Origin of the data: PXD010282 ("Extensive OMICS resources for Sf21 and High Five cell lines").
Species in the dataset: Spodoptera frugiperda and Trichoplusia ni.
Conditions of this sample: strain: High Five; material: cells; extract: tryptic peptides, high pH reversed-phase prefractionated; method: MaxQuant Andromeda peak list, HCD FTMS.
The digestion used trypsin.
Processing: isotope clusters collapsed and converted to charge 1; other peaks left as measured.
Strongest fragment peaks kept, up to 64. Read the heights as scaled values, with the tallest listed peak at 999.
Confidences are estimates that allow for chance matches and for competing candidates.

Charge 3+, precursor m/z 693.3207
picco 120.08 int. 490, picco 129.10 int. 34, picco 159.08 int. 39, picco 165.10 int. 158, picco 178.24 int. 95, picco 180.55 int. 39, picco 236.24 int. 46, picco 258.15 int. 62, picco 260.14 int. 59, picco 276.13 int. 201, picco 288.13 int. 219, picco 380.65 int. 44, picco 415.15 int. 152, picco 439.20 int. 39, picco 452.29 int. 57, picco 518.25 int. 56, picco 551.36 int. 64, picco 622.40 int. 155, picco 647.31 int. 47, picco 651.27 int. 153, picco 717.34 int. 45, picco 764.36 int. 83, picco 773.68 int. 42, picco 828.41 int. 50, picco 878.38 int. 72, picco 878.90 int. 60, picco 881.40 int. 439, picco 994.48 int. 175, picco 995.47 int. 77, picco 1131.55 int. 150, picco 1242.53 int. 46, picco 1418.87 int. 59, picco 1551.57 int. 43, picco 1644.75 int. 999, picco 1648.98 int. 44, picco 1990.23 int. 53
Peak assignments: 518.25: y4+ | 647.31: y5+ +E | 881.40: y7+ +SF | 994.48: y8+ +I | 1131.55: y9+ +H | 1644.75: y14+ | 159.08: b2+ +GT | 129.10: y1-H2O+ | 258.15: y2-NH3+ | 878.38: y15-NH3++ | 288.13: b3-H2O+ | 276.13: int FQ | 415.15: int PDSD | 439.20: int SDVH | 120.08: imm. F
Possible identities:
* GTFQPDSDVHISFEDQQK, 0.90
Modifications: none | Formula: C90H132N24O33 | Calculated monoisotopic mass: 2076.9389 Da | Precursor error: +0.7 ppm | Share of listed intensity explained: 68% | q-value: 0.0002 | Residues whose order the peaks leave open: G1-T2, F3-Q4, P5-V9, S12-F13, D15-K18